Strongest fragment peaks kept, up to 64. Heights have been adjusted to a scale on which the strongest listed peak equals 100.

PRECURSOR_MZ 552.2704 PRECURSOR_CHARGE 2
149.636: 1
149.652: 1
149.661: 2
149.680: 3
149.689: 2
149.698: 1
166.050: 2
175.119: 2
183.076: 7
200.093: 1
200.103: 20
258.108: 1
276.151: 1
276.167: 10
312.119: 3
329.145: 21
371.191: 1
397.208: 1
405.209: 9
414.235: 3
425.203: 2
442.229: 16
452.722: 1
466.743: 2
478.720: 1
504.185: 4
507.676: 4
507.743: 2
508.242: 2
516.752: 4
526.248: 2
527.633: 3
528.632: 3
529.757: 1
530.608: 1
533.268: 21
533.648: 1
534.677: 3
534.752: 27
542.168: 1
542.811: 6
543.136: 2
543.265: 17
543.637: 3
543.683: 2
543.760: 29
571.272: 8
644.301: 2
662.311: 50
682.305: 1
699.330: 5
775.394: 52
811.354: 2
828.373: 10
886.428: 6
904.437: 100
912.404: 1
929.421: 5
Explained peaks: 175.119 y1 +R | 276.167 y2 +T | 405.209 y3 +E | 533.268 y4 +Q | 662.311 y5 +E | 775.394 y6 +I | 904.437 y7 +E | 452.722 y7^2 | 516.752 y8^2 +Q | 200.103 b2 +AQ | 329.145 b3 +E | 442.229 b4 +I | 571.272 b5 +E | 699.330 b6 +Q | 828.373 b7 +E | 929.421 b8 +T | 644.301 y5-H2O | 886.428 y7-H2O | 507.743 y8-H2O^2 | 508.242 y8-NH3^2 | 183.076 b2-NH3 | 312.119 b3-NH3 | 425.203 b4-NH3 | 682.305 b6-NH3 | 811.354 b7-NH3 | 414.235 a4 | 543.265 precursor-H2O^2 | 543.760 precursor-NH3^2 | 258.108 int QE | 371.191 int QEI
Possible sequences: {"AQEIEQETR": "99%"}
Mods: none | Molecular formula: C44H74N14O19 | Error: +0.7 ppm | Backbone bonds with an ion: 8 of 8 | Protein match: Adenylosuccinate lyase (purB, Q99SX9) | Species: Staphylococcus aureus

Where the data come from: Sampled organism(s): Staphylococcus aureus. Sample conditions: strain: USA300 JE2; material: cells; medium: tryptic soy agar with 100 mM MgCl2; time: 24 h growth; extract: streptavidin enrichment of probe-labelled proteins. Digestion enzyme: trypsin. Acquisition: CID on LTQ Orbitrap.